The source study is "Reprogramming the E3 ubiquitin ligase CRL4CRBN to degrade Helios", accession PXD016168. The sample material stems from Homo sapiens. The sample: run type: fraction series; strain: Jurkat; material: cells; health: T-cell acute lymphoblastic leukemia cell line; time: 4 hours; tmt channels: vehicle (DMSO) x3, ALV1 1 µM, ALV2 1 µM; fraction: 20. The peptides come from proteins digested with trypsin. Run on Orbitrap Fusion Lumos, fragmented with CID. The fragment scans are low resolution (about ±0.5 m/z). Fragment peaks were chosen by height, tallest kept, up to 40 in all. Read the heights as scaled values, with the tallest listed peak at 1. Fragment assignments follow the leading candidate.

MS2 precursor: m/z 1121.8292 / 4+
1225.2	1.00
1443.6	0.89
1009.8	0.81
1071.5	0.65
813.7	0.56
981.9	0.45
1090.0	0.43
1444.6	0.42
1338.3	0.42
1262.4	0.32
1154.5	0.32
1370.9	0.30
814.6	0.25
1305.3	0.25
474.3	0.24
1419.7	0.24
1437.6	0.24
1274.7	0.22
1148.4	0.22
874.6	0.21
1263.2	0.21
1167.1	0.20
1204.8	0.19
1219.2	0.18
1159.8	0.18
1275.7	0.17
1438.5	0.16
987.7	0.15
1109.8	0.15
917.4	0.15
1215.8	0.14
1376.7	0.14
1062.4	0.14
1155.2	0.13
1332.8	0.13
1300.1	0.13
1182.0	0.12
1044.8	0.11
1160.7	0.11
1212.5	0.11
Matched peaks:
813.7 → y(5)
917.4 → y(12)++
981.9 → y(13)++
1009.8 → y(20)+++
474.3 → b(2)
874.6 → b(6)
987.7 → b(7)
1044.8 → b(8)
1159.8 → b(9)
1274.7 → b(10)
1204.8 → b(18)++
1262.4 → b(19)++
1182.0 → b(26)+++
1300.1 → b(29)+++
1332.8 → b(30)+++
1090.0 → b(16)++ or y(15)++
1154.5 → y(16)++ or b(17)++
814.6 → y(5) M+1
1160.7 → b(9) M+1
1275.7 → b(10) M+1
Top hit: [TMT6plex]-EDVSTLIGDDLASC[Carbamidomethyl]K[TMT6plex]DETDESSK[TMT6plex]EETEPQVLK[TMT6plex]
Confidence: 0.99
Close rivals: none found
Modified residues: a TMT 6/10/11-plex tag on the N-terminus, carbamidomethylation on C14, a TMT 6/10/11-plex tag on K15, a TMT 6/10/11-plex tag on K23 and a TMT 6/10/11-plex tag on K32
Formula: C178[13C]16H319N41[15N]4O72S
Calculated monoisotopic mass: 4483.2823 Da
Intensity explained: 46%
Bond coverage: 14 of 31
Species: Homo sapiens
Stretches of unproven order: E1-D2, V3-L6, L11-A12, S13-T18, S21-T26, P28-Q29, L31-K32